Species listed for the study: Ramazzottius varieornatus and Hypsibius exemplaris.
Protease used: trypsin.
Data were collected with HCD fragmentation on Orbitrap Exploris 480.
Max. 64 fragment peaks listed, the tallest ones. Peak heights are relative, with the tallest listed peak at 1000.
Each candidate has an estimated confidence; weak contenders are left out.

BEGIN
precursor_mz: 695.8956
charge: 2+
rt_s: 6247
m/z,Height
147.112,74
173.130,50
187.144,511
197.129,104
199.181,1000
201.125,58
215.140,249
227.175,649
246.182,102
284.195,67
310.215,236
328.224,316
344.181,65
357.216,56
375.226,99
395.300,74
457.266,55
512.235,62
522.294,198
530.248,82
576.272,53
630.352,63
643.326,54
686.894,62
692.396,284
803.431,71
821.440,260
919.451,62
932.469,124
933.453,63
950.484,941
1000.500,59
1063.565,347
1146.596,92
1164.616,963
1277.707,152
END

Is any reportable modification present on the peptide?
Negative.

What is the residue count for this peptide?
A total of 12 residues.

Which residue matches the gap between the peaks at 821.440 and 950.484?
Taking the difference yields 129.044, in agreement with glutamate (E), residue mass 129.043.

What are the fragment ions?
  147.11 y1+ +K
  246.18 y2+ +V
  375.23 y3+ +E
  522.29 y4+ +F
  692.40 y6+ +GI
  821.44 y7+ +E
  950.48 y8+ +E
  1063.57 y9+ +I
  1164.62 y10+ +T
  1277.71 y11+ +L
  227.18 b2+ +IL
  328.22 b3+ +T
  357.22 y3-H2O+
  803.43 y7-H2O+
  932.47 y8-H2O+
  933.45 y8-NH3+
  1146.60 y10-H2O+
  630.35 y11-H2O++
  310.22 b3-H2O+
  199.18 a2+
  686.89 precursor-H2O++
  187.14 internal-LT-CO
  197.13 internal-LT-H2O
  215.14 internal-LT
  344.18 internal-TIE
  457.27 internal-LTIE

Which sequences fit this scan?
ILTIEEGIFEVK [99%]

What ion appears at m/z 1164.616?
m/z: 1164.616 | Ion: y10+ | Description: the last 10 residues (TIEEGIFEVK), charge 1+